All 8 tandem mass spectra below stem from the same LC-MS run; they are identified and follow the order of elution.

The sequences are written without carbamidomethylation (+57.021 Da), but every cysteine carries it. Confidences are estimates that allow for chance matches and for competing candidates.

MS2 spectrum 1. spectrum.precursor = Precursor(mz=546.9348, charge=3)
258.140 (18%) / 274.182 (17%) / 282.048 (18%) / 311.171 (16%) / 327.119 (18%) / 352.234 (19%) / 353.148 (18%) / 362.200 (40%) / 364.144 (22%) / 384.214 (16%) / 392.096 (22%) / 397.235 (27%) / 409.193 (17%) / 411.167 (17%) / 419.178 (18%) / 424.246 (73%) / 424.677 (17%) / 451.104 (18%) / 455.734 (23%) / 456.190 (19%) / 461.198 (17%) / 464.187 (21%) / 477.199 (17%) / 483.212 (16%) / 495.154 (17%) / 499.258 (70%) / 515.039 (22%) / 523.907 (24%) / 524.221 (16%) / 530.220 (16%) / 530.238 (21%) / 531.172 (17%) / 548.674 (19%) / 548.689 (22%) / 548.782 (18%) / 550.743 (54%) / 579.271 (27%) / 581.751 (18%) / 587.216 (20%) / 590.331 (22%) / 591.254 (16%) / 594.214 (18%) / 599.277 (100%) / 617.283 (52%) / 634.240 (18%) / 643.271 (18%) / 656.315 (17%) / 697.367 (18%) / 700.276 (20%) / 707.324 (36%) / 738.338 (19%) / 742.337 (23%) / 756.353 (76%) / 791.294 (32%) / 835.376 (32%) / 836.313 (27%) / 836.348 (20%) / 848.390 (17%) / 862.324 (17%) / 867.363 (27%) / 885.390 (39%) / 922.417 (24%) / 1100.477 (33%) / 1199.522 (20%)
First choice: QVTIPSQEQEHSQK 90%
Chemical formula: C68H111N21O26
Ion assignments:
* 362.20 = y3
* 499.26 = y4
* 756.35 = y6
* 885.39 = y7
* 1100.48 = y9
* 550.74 = y9++
* 599.28 = y10++
* 258.14 = y2-NH3
* 311.17 = b3-H2O
* 424.25 = b4-H2O
* 738.34 = b13-NH3++

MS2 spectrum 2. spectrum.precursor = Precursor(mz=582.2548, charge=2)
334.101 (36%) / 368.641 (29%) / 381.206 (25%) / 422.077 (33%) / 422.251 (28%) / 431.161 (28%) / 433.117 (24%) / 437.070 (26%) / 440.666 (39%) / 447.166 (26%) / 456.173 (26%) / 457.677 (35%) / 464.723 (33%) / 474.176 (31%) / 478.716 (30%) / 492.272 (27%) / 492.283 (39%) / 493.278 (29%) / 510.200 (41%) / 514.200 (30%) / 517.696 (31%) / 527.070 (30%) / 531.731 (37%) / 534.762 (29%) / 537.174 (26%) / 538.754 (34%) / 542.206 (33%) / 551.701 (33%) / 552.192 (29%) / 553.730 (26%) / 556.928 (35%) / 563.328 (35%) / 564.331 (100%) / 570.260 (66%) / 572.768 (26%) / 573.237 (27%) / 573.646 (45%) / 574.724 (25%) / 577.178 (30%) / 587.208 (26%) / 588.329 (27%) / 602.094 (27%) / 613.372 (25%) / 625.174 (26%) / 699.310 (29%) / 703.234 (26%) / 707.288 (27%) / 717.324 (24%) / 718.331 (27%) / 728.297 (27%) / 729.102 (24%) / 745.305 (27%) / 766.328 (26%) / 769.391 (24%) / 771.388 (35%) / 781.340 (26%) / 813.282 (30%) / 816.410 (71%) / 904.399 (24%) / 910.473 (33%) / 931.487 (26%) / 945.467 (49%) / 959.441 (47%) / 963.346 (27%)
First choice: M[+15.9949]GEIFEEHR 90%
Chemical formula: C49H74N14O17S
Ion assignments:
* 570.26 = y4
* 717.32 = y5
* 959.44 = y7
* 334.10 = b3
* 699.31 = y5-H2O

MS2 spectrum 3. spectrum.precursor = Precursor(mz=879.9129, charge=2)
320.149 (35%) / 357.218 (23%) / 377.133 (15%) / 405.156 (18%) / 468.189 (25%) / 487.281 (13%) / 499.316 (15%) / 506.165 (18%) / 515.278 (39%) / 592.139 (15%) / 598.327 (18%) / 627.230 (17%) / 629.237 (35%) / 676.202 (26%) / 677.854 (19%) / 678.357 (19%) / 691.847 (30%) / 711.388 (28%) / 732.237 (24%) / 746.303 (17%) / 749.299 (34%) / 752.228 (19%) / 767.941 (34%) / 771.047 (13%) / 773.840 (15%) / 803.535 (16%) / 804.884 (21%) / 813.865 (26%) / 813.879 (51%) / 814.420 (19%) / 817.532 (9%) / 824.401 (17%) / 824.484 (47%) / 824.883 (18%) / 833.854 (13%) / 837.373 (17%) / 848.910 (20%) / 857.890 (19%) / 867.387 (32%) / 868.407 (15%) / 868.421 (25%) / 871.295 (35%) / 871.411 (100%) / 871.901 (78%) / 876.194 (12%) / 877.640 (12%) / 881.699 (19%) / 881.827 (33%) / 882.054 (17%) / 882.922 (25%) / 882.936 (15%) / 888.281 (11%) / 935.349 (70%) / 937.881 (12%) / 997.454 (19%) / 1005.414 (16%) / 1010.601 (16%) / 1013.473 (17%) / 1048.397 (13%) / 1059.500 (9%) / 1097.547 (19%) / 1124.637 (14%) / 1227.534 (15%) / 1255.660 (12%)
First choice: KLDGTPVIKGDEEEDN 90%
Chemical formula: C73H119N19O31
Ion assignments:
* 377.13 = y3
* 506.17 = y4
* 935.35 = y8
* 468.19 = y8++
* 357.22 = b3
* 515.28 = b5
* 824.48 = b8
* 1124.64 = b11
* 732.24 = y6-H2O
* 1227.53 = y11-NH3
* 804.88 = b15-H2O++
* 871.41 = precursor-NH3++

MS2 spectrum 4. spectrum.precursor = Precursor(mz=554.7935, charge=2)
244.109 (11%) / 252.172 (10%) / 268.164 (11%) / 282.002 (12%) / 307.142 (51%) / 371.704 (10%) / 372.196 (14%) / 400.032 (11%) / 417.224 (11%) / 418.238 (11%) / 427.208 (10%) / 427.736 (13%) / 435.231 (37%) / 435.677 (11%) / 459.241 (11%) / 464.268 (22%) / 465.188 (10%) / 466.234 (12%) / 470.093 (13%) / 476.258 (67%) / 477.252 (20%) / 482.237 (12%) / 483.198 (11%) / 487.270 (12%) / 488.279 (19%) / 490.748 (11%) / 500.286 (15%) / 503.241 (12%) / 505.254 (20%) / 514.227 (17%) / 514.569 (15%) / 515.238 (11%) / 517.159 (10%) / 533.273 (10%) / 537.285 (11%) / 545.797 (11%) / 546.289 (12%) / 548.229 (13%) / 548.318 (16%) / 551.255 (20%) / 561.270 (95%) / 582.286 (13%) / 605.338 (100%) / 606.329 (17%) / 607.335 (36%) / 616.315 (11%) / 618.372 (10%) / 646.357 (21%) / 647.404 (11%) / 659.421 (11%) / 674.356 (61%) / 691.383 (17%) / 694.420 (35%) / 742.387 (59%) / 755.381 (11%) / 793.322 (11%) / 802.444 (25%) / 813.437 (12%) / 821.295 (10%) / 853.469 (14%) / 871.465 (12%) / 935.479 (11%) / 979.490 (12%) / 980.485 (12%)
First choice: [-17.0265]-QALAHGLKCK 99%
Chemical formula: C48H81N15O13S
Ion assignments:
* 307.14 = y2
* 435.23 = y3
* 548.32 = y4
* 605.34 = y5
* 742.39 = y6
* 371.70 = y6++
* 813.44 = y7
* 561.27 = b6
* 674.36 = b7
* 802.44 = b8
* 417.22 = y3-H2O
* 268.16 = a3
* 646.36 = a7
* 545.80 = precursor-H2O++
* 546.29 = precursor-NH3++

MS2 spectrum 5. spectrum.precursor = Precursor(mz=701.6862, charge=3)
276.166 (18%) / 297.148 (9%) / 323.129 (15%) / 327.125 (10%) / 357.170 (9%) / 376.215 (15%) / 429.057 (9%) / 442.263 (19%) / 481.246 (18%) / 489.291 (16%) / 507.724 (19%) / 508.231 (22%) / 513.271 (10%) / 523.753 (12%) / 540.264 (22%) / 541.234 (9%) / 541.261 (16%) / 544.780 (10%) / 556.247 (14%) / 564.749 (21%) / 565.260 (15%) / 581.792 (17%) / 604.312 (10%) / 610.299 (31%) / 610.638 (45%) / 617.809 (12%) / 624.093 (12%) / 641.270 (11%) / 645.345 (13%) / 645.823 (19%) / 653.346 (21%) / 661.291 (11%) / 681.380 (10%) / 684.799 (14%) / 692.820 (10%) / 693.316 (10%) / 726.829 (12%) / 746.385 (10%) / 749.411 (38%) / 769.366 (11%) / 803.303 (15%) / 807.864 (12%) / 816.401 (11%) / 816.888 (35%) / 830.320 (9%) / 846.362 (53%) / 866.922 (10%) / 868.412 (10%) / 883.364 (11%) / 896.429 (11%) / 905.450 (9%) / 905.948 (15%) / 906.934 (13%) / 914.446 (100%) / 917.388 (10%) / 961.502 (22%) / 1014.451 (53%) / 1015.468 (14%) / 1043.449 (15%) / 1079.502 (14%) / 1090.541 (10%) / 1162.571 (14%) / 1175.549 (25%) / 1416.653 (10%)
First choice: FKPVTNQIECHPYLTQK 90%
Chemical formula: C95H147N25O27S
Ion assignments:
* 376.22 = y3
* 749.41 = y6
* 523.75 = y8++
* 1175.55 = y9
* 914.45 = y15++
* 276.17 = b2
* 905.45 = y15-H2O++
* 905.95 = b15-H2O++

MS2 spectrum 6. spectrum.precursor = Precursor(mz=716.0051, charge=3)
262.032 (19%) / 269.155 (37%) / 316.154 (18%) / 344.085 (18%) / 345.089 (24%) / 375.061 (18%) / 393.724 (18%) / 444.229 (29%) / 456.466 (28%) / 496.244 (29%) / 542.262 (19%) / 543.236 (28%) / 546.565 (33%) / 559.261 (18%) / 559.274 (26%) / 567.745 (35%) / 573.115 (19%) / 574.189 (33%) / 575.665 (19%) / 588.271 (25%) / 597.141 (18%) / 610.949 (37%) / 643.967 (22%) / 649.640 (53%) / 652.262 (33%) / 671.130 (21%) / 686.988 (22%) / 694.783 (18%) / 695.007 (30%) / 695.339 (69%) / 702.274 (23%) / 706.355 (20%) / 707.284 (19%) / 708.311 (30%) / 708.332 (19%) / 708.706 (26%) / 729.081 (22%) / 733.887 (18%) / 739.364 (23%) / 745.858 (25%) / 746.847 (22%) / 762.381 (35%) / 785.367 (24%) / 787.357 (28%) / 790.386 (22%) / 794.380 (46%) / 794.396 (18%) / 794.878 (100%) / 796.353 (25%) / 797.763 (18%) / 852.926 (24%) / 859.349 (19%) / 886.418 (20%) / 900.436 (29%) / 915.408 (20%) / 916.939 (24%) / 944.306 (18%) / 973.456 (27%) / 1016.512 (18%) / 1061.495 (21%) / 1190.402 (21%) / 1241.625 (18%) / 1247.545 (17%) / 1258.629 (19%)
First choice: SLDKDPMLLSGTHVM[+15.9949]EGSGR 90%
Chemical formula: C88H148N26O32S2
Ion assignments:
* 652.26 = y6
* 745.86 = y14++
* 794.38 = y15++
* 973.46 = y18++
* 316.15 = b3
* 559.27 = b5
* 787.36 = b7
* 900.44 = b8
* 1258.63 = b12
* 588.27 = y6-CH4SO
* 762.38 = y15-CH4SO++
* 785.37 = y15-H2O++
* 1241.63 = b12-NH3
* 739.36 = b14-NH3++

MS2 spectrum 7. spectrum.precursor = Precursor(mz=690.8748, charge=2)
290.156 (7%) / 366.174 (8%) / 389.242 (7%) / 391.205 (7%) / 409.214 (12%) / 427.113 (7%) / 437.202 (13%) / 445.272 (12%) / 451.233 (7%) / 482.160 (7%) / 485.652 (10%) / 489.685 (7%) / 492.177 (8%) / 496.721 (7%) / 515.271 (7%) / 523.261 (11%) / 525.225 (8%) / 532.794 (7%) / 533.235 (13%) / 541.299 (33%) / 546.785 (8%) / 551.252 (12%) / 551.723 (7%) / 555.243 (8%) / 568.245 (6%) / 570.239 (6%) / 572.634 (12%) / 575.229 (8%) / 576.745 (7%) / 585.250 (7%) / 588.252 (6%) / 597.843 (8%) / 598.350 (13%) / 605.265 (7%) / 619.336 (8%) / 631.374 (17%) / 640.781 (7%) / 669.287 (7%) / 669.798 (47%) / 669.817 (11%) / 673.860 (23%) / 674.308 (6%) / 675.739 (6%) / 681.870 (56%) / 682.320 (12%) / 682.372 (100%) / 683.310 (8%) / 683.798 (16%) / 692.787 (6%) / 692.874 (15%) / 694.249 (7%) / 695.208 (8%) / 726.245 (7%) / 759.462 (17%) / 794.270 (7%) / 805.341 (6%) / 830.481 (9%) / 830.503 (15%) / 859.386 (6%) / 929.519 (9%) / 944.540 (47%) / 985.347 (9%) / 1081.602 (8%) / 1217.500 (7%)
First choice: EGLHNAKEILTR 99%
Chemical formula: C59H101N19O19
Ion assignments:
* 389.24 = y3
* 631.37 = y5
* 759.46 = y6
* 830.50 = y7
* 944.54 = y8
* 1081.60 = y9
* 541.30 = y9++
* 597.84 = y10++
* 437.20 = b4
* 551.25 = b5
* 532.79 = y9-NH3++
* 533.24 = b5-H2O
* 605.27 = b6-NH3
* 409.21 = a4
* 523.26 = a5
* 681.87 = precursor-H2O++
* 682.37 = precursor-NH3++
* 451.23 = internal HNAK

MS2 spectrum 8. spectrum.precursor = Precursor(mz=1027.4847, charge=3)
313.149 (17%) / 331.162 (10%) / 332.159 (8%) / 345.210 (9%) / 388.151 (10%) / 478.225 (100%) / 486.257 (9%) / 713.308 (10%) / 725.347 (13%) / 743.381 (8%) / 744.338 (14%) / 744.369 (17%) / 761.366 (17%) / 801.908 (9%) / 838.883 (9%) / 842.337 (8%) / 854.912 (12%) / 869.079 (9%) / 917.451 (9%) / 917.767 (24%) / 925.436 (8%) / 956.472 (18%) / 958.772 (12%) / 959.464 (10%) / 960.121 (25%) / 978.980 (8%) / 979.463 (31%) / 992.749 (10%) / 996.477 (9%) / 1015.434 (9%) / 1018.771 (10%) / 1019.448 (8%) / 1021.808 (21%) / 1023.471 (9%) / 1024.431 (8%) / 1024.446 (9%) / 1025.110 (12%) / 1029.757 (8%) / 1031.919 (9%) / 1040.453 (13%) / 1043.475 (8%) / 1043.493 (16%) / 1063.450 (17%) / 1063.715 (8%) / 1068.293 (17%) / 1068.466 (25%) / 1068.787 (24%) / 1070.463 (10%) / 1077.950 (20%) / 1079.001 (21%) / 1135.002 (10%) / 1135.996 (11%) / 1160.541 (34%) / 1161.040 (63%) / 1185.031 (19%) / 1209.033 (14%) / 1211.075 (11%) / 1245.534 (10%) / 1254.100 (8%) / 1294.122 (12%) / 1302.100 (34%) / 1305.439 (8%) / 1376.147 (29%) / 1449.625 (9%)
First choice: TTQFPSVYAEPGAEQTEAVGDSSSKPATPK 90%
Chemical formula: C133H206N34O50
Ion assignments:
* 345.21 = y3
* 801.91 = y16++
* 978.98 = y20++
* 1043.49 = y21++
* 1079.00 = y22++
* 1160.54 = y23++
* 1302.10 = y26++
* 960.12 = y28+++
* 331.16 = b3
* 478.23 = b4
* 761.37 = b7
* 313.15 = b3-H2O
* 743.38 = b7-H2O
* 744.37 = b7-NH3
* 1021.81 = precursor-NH3+++
* 332.16 = internal FPS
* 1161.04 = y23++ isotope

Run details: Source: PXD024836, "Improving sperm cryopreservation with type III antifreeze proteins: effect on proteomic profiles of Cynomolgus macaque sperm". Sample details: organism: Macaca fascicularis; material: sperm. Peptides were produced with trypsin as the protease. MS/MS acquired on timsTOF Pro.